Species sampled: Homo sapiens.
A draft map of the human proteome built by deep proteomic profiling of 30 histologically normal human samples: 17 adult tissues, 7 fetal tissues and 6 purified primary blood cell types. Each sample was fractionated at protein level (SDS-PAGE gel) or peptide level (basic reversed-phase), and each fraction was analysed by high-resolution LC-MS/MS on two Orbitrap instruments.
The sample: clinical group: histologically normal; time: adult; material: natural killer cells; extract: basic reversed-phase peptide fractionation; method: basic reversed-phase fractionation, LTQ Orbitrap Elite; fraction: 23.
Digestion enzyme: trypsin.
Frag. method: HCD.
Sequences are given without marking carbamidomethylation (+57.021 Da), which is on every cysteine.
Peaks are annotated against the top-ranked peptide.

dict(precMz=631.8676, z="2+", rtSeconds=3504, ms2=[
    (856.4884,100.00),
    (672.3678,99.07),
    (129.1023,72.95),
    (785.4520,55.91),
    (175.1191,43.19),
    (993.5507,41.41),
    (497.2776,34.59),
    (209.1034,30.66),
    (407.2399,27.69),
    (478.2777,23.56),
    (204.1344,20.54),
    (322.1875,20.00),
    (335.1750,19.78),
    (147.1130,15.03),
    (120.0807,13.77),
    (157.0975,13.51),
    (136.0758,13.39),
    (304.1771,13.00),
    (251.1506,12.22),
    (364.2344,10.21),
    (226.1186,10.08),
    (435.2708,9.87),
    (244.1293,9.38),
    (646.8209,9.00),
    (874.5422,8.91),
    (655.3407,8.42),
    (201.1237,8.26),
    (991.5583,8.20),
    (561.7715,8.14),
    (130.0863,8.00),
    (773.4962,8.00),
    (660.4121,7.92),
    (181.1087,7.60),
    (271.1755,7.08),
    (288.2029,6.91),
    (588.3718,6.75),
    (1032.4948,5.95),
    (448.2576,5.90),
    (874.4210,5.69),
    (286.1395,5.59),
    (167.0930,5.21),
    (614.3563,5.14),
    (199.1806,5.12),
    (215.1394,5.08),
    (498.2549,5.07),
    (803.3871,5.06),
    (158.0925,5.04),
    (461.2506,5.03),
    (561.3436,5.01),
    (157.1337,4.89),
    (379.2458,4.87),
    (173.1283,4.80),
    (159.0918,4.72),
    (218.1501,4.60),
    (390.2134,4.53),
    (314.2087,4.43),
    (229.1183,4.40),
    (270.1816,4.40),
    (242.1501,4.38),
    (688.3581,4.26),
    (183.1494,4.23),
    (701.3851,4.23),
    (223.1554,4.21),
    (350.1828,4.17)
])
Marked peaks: {"175.1191": "y1+ +R", "672.3678": "y6+", "785.4520": "y7+ +L", "856.4884": "y8+ +A", "993.5507": "y9+ +H", "497.2776": "y9++", "157.0975": "b1+ +[Carbamyl]-L", "270.1816": "b2+ +I", "407.2399": "b3+ +H", "478.2777": "b4+ +A", "158.0925": "y1-NH3+", "655.3407": "y6-NH3+", "129.1023": "a1+", "379.2458": "a3+", "173.1283": "internal SL-CO", "181.1087": "internal HA-CO", "201.1237": "internal SL", "209.1034": "internal HA", "223.1554": "internal IH-CO", "251.1506": "internal IH", "322.1875": "internal IHA", "435.2708": "internal IHAL", "498.2549": "internal PASLE"}
Top candidate: [Carbamyl]-LIHALPASLER (98%)
Mods: carbamylation on the N-terminus | Formula: C56H95N17O16 | Mass error: +5.0 ppm | Matched intensity: 67% | Bond coverage: 6 of 10 | From protein: fMet-Leu-Phe receptor (FPR1, P21462) | Protein positions: 312-322 | Organism: Homo sapiens | Order not shown by the fragments: P6-E10